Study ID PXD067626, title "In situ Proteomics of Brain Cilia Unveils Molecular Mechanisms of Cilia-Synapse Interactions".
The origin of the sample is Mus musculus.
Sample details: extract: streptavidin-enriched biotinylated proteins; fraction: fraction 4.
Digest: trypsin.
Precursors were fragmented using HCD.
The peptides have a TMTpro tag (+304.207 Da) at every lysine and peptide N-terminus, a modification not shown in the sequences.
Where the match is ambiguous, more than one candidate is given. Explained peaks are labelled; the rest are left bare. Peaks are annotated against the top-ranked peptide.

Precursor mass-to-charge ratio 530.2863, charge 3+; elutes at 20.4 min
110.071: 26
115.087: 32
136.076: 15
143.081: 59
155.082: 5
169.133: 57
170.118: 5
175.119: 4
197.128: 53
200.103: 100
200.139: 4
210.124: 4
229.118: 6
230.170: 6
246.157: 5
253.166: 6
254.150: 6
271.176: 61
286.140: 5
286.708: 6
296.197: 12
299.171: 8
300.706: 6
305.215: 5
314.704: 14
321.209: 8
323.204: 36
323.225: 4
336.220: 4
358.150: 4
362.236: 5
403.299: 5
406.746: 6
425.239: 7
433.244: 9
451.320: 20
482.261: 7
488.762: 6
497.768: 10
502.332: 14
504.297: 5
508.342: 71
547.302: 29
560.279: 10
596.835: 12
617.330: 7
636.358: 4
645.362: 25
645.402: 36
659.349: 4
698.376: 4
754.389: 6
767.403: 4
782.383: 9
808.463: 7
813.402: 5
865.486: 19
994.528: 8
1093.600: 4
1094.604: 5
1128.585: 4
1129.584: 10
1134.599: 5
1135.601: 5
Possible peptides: unassigned
Observed mass: 1587.837 Da